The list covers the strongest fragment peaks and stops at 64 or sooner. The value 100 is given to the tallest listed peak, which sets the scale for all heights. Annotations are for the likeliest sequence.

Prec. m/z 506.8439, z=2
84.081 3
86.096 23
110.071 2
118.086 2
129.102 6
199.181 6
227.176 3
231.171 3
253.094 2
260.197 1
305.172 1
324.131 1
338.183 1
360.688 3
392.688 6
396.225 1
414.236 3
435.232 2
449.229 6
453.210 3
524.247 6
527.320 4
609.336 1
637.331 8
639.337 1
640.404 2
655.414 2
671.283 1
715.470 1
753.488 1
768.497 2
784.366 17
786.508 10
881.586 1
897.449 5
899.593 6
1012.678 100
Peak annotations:
immonium K-NH3	84.081
immonium L/I	86.096
y(1)-H2O	129.102
a(2)	199.181
b(2)	227.176
y(2)	260.197
internal-LKGD	414.236
b(5)	527.320
b(6)	640.404
b(7)	753.488
y(7)-H2O	768.497
y(7)	786.508
y(8)-H2O	881.586
y(8)	899.593
precursor	1012.678
Peptide call: LLKGDILLK
Assignment confidence: likely, 75%
Other possibilities: LLADKVLKL (unlikely, 15%)
Neutral mass: 1011.673 Da
Looks chimeric with: SLHDAIM(+15.99)IV, charge 2, m/z 507.77; its peaks: y(1) 118.086, y(2) 231.171, b(3) 338.183, b(4) 453.210, b(5) 524.247, b(6) 637.331, b(7) 784.366, b(8) 897.449

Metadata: The sample comes from Homo sapiens. Sample details: run type: fraction series; strain: SK-N-MC expressing HLA-A*02:01; material: cells; health: Ewing sarcoma; treatment: untreated; extract: HLA class I peptides (bb7.2 immunoprecipitation); fraction: 6. Enzyme: none (no digestion step). MS instrument: Orbitrap Fusion.